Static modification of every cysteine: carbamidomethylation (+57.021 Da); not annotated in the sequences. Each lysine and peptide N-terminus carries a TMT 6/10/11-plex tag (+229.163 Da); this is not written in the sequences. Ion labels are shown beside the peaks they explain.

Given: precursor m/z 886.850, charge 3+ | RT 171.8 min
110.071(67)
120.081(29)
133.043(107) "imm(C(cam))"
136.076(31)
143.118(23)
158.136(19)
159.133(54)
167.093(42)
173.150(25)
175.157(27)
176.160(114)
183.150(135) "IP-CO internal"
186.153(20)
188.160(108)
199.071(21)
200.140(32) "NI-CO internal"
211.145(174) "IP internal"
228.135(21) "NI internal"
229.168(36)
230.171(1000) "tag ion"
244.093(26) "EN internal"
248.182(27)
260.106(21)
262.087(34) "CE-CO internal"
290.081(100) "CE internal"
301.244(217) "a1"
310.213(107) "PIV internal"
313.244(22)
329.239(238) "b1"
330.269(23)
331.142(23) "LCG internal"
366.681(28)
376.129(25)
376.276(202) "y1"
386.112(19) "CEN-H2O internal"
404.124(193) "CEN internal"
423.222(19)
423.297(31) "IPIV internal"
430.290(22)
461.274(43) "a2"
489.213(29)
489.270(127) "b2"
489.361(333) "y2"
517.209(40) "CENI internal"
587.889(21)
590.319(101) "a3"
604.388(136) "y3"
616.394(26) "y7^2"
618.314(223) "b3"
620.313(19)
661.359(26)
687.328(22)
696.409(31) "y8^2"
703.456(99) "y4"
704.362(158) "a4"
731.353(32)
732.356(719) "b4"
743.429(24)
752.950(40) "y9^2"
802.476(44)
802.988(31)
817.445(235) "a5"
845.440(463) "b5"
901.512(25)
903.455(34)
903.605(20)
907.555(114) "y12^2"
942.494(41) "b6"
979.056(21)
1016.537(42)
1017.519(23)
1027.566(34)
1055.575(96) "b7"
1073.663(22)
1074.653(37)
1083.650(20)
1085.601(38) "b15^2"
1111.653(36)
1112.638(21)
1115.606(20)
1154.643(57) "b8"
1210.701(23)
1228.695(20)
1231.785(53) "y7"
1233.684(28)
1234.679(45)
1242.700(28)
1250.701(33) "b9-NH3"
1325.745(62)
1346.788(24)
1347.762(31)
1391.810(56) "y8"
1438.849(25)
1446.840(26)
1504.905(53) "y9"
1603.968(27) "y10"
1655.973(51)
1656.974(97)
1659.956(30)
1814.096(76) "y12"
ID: VCENIPIVLCGNKVDIK
Confidence: almost certain, 99%
Monoisotopic mass: 2657.5217 Da | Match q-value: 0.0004 | Source protein: GTP-binding nuclear protein Ran (Ran, P62827) | Position in protein: 111-127 | Observed mass: 2657.528 Da

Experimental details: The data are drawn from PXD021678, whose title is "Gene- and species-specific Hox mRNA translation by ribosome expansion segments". Species: Mus musculus. Experimental condition: strain: C3H/10T1/2; material: cell lysate; extract: 4xS1m aptamer RNA pulldown, RNase A eluate. Digestion protease: trypsin. Instrument: LTQ Orbitrap Elite; fragmentation: HCD.